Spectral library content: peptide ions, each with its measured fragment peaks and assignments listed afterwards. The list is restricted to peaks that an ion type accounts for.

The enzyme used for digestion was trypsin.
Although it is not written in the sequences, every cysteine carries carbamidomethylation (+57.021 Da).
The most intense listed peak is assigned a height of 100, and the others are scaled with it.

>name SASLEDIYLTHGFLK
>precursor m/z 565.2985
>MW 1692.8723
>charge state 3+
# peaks
120.0806 ... 3% [imm F]
129.1021 ... 7% [y1-H2O]
130.0864 ... 8% [y1-NH3]
131.0815 ... 100% [a2]
136.0757 ... 22% [imm Y]
147.1128 ... 12% [y1]
159.0764 ... 45% [b2]
173.1284 ... 66% [int(SL-CO)]
183.1124 ... 1% [int(SL-H2O)]
195.0876 ... 1% [int(HG)]
201.1234 ... 36% [int(SL)]
215.1392 ... 6% [int(LT)]
217.0817 ... 1% [int(ED-CO)]
227.0659 ... 5% [int(ED-H2O)]
228.0979 ... 10% [b3-H2O]
229.1186 ... 3% [int(DI)]
239.1139 ... 3% [int(TH)]
243.1341 ... 5% [int(LE)]
245.0764 ... 16% [int(ED)]
246.1086 ... 12% [b3]
249.1600 ... 5% [int(IY-CO)]
260.1964 ... 6% [y2]
277.1541 ... 5% [int(IY)]
296.1347 ... 1% [int(THG)]
312.1543 ... 5% [int(SLE-H2O)]
330.1656 ... 5% [int(SLE)]
340.1502 ... 1% [int(LED-H2O)]
341.1827 ... 4% [b4-H2O]
342.1559 ... 3% [int(HGF)]
358.1603 ... 13% [int(LED)]
392.1818 ... 3% [int(DIY)]
407.2655 ... 4% [y3]
443.2031 ... 4% [int(THGF)]
445.1934 ... 14% [int(SLED)]
455.2411 ... 3% [int(HGFL)]
464.2877 ... 16% [y4]
601.3459 ... 16% [y5]
684.3827 ... 1% [y6-H2O]
698.3363 ... 1% [b7-H2O]
702.3933 ... 26% [y6]
815.4764 ... 24% [y7]
960.5304 ... 1% [y8-H2O]
978.5401 ... 39% [y8]
1091.6329 ... 9% [y9]
1206.6542 ... 12% [y10]
1335.7041 ... 8% [y11]
Confidence: near certain

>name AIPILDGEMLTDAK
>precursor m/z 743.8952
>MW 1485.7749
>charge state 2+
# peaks
129.1022 ... 26% [y1-H2O]
130.0862 ... 13% [y1-NH3]
147.1127 ... 21% [y1]
157.1334 ... 43% [a2]
185.1281 ... 11% [b2]
200.1385 ... 4% [y2-H2O]
218.1501 ... 26% [y2]
282.1807 ... 14% [b3]
302.0980 ... 3% [int(DGE)]
324.2285 ... 17% [int(IPI)]
333.1738 ... 5% [y3]
434.2254 ... 23% [y4]
439.2536 ... 22% [int(PILD)]
547.3067 ... 5% [y5]
678.3466 ... 14% [y6]
864.4042 ... 27% [y8]
979.4365 ... 45% [y9]
1092.5225 ... 100% [y10]
1205.5885 ... 17% [y11]
1302.6528 ... 16% [y12]
Confidence: near certain